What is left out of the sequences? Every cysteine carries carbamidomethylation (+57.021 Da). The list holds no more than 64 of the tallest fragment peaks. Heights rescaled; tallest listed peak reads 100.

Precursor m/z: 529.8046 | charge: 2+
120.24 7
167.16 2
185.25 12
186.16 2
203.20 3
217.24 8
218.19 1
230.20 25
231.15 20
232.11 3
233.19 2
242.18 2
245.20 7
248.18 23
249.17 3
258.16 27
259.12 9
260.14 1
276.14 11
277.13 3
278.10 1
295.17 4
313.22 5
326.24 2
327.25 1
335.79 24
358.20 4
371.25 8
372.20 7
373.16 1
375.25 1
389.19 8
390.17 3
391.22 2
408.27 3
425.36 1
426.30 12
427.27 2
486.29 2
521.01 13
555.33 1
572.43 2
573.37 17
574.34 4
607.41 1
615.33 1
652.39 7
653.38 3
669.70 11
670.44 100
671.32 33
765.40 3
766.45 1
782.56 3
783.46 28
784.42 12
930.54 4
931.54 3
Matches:
1. QFLPFLQR[Label:13C(6)15N(4)] (high)
Molecular formula: C45[13C]6H77N9[15N]4O11
Calculated monoisotopic mass: 1057.5948 Da
Cleavages seen: 7 of 7
Measured neutral mass: 1057.595 Da
Order not fixed by the main ion series: none
What each peak is: imm. F = 120.24, y1 = 185.25, a2 = 248.18, b2-H2O = 258.16, b2 = 276.14, y2-H2O = 295.17, y2 = 313.22, y5++ = 335.79, b3-H2O = 371.25, b3 = 389.19, b3 isotope = 390.17, y3-H2O = 408.27, y3 = 426.30, y3 isotope = 427.27, b4 = 486.29, parent-H2O++ = 521.01, y4 = 573.37, y4 isotope = 574.34, b5-H2O = 615.33, y5-H2O = 652.39, y5 = 670.44, y5 isotope = 671.32, y6 = 783.46, y6 isotope = 784.42, y7 = 930.54, y7 isotope = 931.54

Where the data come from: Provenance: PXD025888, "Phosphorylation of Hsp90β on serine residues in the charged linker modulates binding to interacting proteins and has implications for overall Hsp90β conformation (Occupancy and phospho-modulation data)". The biological source of the sample is Homo sapiens. The peptides were measured on Orbitrap Fusion. Expect fragment mass errors of up to 0.5 m/z.